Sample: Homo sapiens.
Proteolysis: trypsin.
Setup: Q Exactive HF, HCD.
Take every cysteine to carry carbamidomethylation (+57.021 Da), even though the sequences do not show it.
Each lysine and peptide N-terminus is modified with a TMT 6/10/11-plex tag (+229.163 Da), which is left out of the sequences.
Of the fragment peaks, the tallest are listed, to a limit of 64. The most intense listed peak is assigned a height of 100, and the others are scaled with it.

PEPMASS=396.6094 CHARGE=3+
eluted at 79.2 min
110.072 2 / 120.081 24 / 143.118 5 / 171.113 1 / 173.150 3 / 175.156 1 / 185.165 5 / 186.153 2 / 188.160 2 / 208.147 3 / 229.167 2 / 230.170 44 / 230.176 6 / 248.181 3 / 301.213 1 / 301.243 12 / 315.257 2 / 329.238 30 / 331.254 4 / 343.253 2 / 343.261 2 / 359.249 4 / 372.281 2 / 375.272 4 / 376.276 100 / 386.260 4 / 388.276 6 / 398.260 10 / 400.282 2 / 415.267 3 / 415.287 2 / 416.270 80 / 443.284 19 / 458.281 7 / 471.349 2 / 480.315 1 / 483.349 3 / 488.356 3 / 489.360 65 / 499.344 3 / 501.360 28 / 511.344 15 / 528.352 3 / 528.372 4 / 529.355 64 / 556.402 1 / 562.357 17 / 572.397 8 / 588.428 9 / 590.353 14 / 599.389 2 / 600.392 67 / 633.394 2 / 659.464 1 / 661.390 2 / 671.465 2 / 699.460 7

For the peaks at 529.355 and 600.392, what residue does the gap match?
Observed difference: 71.037. Matching residue: alanine (A). Residue mass: 71.037.

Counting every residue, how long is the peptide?
It contains 7 residues.

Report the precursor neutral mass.
Multiplying (m/z − 1.00728) by 3 gives a neutral mass of 1186.806 Da.

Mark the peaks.
376.276 y1, 489.360 y2, 588.428 y3, 659.464 y4, 329.238 b1, 416.270 b2, 529.355 b3, 600.392 b4, 699.460 b5, 359.249 y1-NH3, 471.349 y2-H2O, 398.260 b2-H2O, 511.344 b3-H2O, 301.243 a1, 388.276 a2, 501.360 a3, 572.397 a4, 671.465 a5, 143.118 internal AV-CO, 171.113 internal AV, 230.170 whole tag

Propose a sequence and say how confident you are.
#1 VSIAVIK, very strong, 99%

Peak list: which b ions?
b1, b2, b3, b4 and b5.

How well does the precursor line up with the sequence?
Calc. m/z 396.6091, error +0.7 ppm.